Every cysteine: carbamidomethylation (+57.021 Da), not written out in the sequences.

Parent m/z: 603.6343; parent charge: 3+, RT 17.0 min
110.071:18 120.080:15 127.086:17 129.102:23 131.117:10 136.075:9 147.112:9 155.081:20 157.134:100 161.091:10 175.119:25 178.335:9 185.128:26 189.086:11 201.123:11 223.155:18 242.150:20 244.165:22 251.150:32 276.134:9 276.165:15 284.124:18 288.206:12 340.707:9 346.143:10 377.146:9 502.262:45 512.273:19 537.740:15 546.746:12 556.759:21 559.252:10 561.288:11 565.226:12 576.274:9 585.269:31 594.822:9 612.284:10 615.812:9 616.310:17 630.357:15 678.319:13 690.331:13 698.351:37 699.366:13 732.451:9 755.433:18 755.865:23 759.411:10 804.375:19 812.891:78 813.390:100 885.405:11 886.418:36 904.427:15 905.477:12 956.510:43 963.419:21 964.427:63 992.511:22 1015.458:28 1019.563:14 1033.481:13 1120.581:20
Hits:
#1 AINDFQQSFQKPETR (99%)
Mods: none
Mass error: -2.3 ppm
Intensity explained: 48%
Cleavages seen: 10 of 14
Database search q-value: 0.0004
Protein match: RIB43A-like with coiled-coils protein 2 (RIBC2, Q9H4K1)
Position in protein: 98-112
Observed mass: 1807.881 Da
Order not fixed by the main ion series: A1-I2, F5-Q6, F9-Q10, P12-E13
Assigned peaks:
m/z 120.08: F immonium
m/z 157.13: a2+
m/z 175.12: y1+
m/z 185.13: b2+
m/z 276.17: y2+
m/z 377.15: internal-NDF
m/z 502.26: y4+
m/z 615.81: y10-H2O++
m/z 616.31: y10-NH3++
m/z 630.36: y5+
m/z 698.35: y11++
m/z 755.87: y12++
m/z 804.38: y13-NH3++
m/z 812.89: y13++
m/z 813.39: y13++ iso1
m/z 886.42: b8-H2O+
m/z 904.43: b8+
m/z 905.48: y7+
m/z 992.51: y8+
m/z 1033.48: b9-H2O+
m/z 1120.58: y9+

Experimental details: Sample source (organism): Homo sapiens. Recorded for this sample: material: sperm; extract: acid-extracted protamines, gel bands of protamine 1 and 2. Protein cleavage by trypsin. Acquired on Orbitrap Fusion Lumos.